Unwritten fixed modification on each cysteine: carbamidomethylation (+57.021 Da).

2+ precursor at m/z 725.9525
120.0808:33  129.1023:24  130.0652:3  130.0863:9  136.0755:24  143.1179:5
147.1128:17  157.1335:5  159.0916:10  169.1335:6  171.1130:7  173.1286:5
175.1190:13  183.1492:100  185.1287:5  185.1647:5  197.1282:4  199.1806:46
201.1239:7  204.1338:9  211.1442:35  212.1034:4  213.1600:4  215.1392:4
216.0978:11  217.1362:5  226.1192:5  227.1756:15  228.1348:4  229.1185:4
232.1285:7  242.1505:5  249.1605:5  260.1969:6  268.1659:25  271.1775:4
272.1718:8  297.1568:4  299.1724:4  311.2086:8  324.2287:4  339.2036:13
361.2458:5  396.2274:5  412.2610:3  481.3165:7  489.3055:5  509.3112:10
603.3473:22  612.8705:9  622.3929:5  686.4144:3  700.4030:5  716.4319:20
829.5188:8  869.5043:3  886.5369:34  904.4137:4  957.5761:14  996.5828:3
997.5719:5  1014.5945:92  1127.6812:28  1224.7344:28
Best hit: IIPLGAGLINQTLK
Est. probability: 99%
Competing matches: none close
Modified residues: none; Molecular formula: C67H119N17O18; Monoisotopic mass: 1449.8919 Da; Precursor mass error: -1.0 ppm; Bond coverage: 12 of 13; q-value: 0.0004; Precursor neutral mass: 1449.890 Da; Residues the ladder does not order: none
Matched peaks: 147.1128: y(1) | 260.1969: y(2) | 361.2458: y(3) | 489.3055: y(4) | 603.3473: y(5) | 716.4319: y(6) | 829.5188: y(7) | 886.5369: y(8) | 957.5761: y(9) | 1014.5945: y(10) | 1127.6812: y(11) | 1224.7344: y(12) | 612.8705: y(12)++ | 227.1756: b(2) | 324.2287: b(3) | 622.3929: b(7) | 129.1023: y(1)-H2O | 130.0863: y(1)-NH3 | 869.5043: y(8)-NH3 | 996.5828: y(10)-H2O | 997.5719: y(10)-NH3 | 199.1806: a(2) | 143.1179: LG-CO internal | 171.1130: LG internal | 183.1492: IP-CO internal | 197.1282: TL-H2O internal | 211.1442: IP internal | 215.1392: TL internal | 228.1348: IN internal | 242.1505: LGA internal | 268.1659: PLG internal | 299.1724: LGAG internal | 339.2036: PLGA internal | 396.2274: PLGAG internal | 509.3112: PLGAGL internal

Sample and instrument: Proteins were subjected to digestion with trypsin. Spectra were acquired by HCD fragmentation; the instrument was Q Exactive HF.